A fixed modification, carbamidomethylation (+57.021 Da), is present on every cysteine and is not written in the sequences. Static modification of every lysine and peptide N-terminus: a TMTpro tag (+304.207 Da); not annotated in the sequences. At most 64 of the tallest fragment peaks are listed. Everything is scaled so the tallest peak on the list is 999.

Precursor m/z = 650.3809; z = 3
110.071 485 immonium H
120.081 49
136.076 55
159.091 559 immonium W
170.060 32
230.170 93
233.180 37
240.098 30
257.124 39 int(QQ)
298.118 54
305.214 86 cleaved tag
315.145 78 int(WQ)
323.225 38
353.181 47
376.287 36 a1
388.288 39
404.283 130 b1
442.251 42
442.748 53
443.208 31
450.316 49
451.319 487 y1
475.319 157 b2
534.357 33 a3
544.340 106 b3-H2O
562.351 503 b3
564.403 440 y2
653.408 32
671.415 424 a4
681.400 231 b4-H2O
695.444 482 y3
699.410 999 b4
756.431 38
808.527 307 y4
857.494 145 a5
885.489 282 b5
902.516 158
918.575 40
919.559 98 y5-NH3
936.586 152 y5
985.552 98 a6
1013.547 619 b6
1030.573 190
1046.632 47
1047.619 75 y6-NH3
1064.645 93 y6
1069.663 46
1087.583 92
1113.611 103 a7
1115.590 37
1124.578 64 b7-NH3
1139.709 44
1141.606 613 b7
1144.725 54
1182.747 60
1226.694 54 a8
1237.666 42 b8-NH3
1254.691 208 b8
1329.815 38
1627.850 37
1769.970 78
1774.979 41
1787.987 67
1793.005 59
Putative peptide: VASHWQQLMLK [firm]
Modifications: only the fixed ones
Mass error: -0.3 ppm
Intensity explained: 82%
Backbone bonds with an ion: 10 of 10
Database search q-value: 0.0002
From protein: Triple functional domain protein (Trio, F1M0Z1)
Position in protein: 992-1002
Organism: Rattus norvegicus
Measured neutral mass: 1948.121 Da
Order taken from the database: none

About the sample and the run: The specimen is from Rattus norvegicus. Sample details: material: hippocampus; time: young adult (8 weeks old at start); tmt mix: ethanol gavage and water gavage rats; fraction: 21. Enzymatic digestion was performed using trypsin. MS/MS acquired on Q Exactive HF.